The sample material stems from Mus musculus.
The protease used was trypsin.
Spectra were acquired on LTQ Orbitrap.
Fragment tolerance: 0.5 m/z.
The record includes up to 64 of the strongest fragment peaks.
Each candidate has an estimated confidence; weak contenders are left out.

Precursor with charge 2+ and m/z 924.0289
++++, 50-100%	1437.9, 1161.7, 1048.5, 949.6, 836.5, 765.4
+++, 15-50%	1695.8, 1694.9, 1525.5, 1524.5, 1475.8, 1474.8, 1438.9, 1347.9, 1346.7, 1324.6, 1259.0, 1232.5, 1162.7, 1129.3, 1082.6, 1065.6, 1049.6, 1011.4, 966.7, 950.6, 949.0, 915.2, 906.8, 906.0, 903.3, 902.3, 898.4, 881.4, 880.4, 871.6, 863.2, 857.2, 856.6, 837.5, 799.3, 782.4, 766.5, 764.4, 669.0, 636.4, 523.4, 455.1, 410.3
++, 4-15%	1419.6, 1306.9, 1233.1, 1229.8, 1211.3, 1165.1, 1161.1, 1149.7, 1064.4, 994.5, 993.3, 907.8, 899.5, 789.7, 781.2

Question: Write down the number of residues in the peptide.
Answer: Length: 18 residues.

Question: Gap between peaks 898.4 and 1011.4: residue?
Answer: It works out to 113.0, which fits leucine or isoleucine (L/I) (residue mass 113.1).

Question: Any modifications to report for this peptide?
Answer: Yes, the peptide is modified: a heavy SILAC label on K18.

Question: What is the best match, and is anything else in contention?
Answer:
1) GESVQNALVLAELLSAVK[+6.0201] (confidence 0.99)

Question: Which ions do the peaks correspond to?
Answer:
| m/z | ion |
|---|---|
| 410.3 | y4 |
| 523.4 | y5 |
| 636.4 | y6 |
| 765.4 | y7 |
| 766.5 | y7 iso1 |
| 782.4 | b8-NH3 |
| 799.3 | b8 |
| 836.5 | y8 |
| 837.5 | y8 iso1 |
| 880.4 | b9-H2O |
| 881.4 | b9-NH3 |
| 898.4 | b9 |
| 899.5 | b9 iso1 |
| 915.2 | precursor-H2O++ |
| 949.6 | y9 |
| 950.6 | y9 iso1 |
| 994.5 | b10-NH3 |
| 1011.4 | b10 |
| 1048.5 | y10 |
| 1049.6 | y10 iso1 |
| 1064.4 | b11-H2O |
| 1065.6 | b11-NH3 |
| 1082.6 | b11 |
| 1161.7 | y11 |
| 1162.7 | y11 iso1 |
| 1324.6 | b13 |
| 1346.7 | y13 |
| 1347.9 | y13 iso1 |
| 1474.8 | y14 |
| 1475.8 | y14 iso1 |
| 1694.9 | b17 |
| 1695.8 | b17 iso1 |